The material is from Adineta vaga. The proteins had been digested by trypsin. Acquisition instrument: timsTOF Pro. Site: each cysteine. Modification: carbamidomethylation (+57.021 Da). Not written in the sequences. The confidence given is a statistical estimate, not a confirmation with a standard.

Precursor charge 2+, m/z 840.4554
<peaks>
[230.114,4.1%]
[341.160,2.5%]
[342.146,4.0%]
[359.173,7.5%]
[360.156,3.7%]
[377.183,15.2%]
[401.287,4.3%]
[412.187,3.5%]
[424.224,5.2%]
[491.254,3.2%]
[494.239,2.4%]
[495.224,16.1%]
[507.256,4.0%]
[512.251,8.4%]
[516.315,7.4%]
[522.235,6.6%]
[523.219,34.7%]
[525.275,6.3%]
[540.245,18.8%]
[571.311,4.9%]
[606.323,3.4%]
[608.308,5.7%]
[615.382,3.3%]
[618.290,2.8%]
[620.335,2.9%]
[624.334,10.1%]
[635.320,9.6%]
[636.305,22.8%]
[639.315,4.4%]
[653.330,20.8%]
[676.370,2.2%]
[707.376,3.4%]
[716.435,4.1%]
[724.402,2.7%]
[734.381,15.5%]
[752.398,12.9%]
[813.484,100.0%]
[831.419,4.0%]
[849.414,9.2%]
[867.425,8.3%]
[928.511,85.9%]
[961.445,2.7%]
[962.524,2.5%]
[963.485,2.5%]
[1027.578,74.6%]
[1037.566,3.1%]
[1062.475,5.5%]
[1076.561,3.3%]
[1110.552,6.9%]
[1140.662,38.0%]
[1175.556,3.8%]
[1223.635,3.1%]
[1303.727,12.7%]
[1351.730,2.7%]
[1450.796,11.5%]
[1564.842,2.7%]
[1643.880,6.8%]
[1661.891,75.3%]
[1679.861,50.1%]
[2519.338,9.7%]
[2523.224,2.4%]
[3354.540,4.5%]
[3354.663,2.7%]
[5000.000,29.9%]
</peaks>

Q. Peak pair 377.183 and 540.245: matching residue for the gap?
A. Measured gap 163.062 versus residue mass 163.063: a match to tyrosine (Y).

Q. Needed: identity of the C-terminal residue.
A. Arginine, written R.

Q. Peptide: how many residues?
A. Its length is 14 residues.

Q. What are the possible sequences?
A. {"QTFYLVDPTVDIIR": 0.99}

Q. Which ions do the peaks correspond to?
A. 230.11 is b2; 359.17 is b3-H2O; 360.16 is b3-NH3; 377.18 is b3; 401.29 is y3; 412.19 is internal TFY; 424.22 is internal FYL; 491.25 is internal YLVD; 512.25 is a4; 516.32 is y4; 522.24 is b4-H2O; 523.22 is b4-NH3; 525.28 is internal TFYL; 540.25 is b4; 615.38 is y5; 635.32 is b5-H2O; 636.31 is b5-NH3; 653.33 is b5; 716.44 is y6; 724.40 is a6; 734.38 is b6-H2O; 752.40 is b6; 813.48 is y7; 849.41 is b7-H2O; 867.43 is b7; 928.51 is y8; 1027.58 is y9; 1140.66 is y10; 1303.73 is y11; 1450.80 is y12

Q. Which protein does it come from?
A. Uncharacterized protein (EDS130_LOCUS25556, A0A814WMU2, Adineta ricciae), residues 2344 to 2357 (shared; other genes: 8).

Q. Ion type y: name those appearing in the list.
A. y3, y4, y5, y6, y7, y8, y9, y10, y11 and y12.

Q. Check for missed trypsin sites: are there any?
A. There are none.

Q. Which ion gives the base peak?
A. Ion y7 is the peak at m/z 813.484: the last 7 residues (PTVDIIR), charge 1+.